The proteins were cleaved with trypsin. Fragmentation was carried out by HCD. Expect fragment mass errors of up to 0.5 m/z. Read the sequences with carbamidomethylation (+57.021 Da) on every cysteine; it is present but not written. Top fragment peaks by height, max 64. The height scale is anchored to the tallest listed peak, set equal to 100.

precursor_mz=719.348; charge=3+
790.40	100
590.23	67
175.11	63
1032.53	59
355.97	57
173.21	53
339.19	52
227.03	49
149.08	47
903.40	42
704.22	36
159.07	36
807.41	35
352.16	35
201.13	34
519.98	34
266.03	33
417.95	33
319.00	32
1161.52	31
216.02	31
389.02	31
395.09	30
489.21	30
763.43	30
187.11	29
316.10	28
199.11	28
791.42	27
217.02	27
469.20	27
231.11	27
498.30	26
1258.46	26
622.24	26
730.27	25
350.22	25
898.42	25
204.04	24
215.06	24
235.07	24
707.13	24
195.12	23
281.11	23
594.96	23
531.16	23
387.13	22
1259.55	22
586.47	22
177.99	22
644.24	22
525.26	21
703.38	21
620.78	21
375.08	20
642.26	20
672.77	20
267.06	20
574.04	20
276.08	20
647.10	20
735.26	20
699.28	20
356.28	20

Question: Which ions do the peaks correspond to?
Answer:
m/z 175.11: y1 +R
m/z 489.21: y3 +WQ
m/z 590.23: y4 +T
m/z 703.38: y5 +L
m/z 352.16: y5²⁺
m/z 790.40: y6 +S
m/z 903.40: y7 +I
m/z 1032.53: y8 +E
m/z 1161.52: y9 +E
m/z 1258.46: y10 +P
m/z 417.95: b3 +CWA
m/z 531.16: b4 +L
m/z 735.26: b6 +GF
m/z 898.42: b7 +Y
m/z 498.30: b8²⁺ +P
m/z 620.78: y10-H2O²⁺
m/z 319.00: a2
m/z 159.07: Imm-W
m/z 791.42: y6 M+1
m/z 1259.55: y10 M+1

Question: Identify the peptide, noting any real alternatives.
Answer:
1. CWALGFYPEEISLTWQR, probability 99%